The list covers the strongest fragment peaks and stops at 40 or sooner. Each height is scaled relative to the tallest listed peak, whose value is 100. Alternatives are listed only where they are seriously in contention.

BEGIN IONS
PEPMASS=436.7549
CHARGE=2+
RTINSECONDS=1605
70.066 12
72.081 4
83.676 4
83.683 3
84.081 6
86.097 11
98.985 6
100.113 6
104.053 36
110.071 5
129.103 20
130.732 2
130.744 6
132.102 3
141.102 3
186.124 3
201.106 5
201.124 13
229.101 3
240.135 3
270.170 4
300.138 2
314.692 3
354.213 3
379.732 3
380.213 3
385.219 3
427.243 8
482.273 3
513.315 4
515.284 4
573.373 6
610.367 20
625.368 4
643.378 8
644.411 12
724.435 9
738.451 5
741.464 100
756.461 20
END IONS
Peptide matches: {"MPAGKQKL": "98%"}
Modified residues: none | Monoisotopic mass: 871.4950 Da | Precursor mass error: +0.3 ppm | Share of listed intensity explained: 63% | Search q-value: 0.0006 | Protein match: Splicing factor 3A subunit 1 (SF3A1, Q15459)
Ions assigned:
132.102  y(1)
573.373  y(5)
644.411  y(6)
741.464  y(7)
229.101  b(2)
300.138  b(3)
724.435  y(7)-NH3
201.106  a(2)
186.124  internal-GK
354.213  internal-PAGK
385.219  internal-AGKQ
482.273  internal-PAGKQ
610.367  internal-PAGKQK
70.066  immonium P
84.081  immonium K-NH3
86.097  immonium L/I
104.053  immonium M

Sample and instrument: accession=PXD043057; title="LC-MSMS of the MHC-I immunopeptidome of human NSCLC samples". Sample species: Homo sapiens. Sample conditions: material: lung tumor tissue; clinical group: non-small cell lung carcinoma; extract: MHC class I immunoprecipitation (W6/32), eluted peptides. No protease was added before measurement. Acquisition instrument: orbitrap.